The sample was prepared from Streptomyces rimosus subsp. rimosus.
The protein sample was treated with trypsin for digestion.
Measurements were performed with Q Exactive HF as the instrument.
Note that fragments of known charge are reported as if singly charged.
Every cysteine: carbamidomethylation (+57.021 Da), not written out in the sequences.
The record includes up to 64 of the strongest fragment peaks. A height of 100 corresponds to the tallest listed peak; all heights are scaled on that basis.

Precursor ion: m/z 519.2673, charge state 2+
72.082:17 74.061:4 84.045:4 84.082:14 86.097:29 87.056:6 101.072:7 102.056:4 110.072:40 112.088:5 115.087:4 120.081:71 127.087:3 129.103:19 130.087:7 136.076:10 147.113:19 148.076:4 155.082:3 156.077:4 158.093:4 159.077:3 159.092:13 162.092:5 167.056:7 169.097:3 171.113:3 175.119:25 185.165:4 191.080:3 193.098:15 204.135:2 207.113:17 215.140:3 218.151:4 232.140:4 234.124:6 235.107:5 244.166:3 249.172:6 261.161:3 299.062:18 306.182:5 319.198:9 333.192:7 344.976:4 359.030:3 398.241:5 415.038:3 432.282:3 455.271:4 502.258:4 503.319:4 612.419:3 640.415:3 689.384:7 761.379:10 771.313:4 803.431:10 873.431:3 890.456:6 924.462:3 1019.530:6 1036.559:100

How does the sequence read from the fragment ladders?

Precursor m/z 519.2673, charge 2+, neutral mass 1036.520 Da.

The y series goes from the C-terminus, and its starting value is water plus a proton (19.018):
y1 147.113: +128.095 = K
y2 218.151: +71.038 = A
y3 319.198: +101.047 = T
y4 432.282: +113.084 = L/I
y5 503.319: +71.037 = A
y ion 689.384: +186.065 = perhaps W, or A + D, or E + G (order unknown)
y ion 803.431: +114.047 = N
y ion 890.456: +87.025 = S
Gap between the last y ion and the whole peptide (MH+): 147.07 = F

Putting the steps together: FSN<186.065>ALTAK. This is not a full sequence. L is written for L/I.

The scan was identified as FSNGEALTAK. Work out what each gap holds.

186.065: GE, 186.064 by calculation
Calculated mass 1036.519 Da; observed 1036.520 Da.

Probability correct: 0.99
Interpreted peaks:
74.061 imm T
84.045 imm E-H2O
84.082 imm K-NH3
86.097 imm L/I
87.056 imm N
102.056 imm E
120.081 imm F
129.103 y1-H2O+
130.087 y1-NH3+
147.113 y1+
207.113 a2+
218.151 y2+
235.107 b2+
319.198 y3+
432.282 y4+
503.319 y5+
689.384 y7+
803.431 y8+
873.431 y9-NH3+
890.456 y9+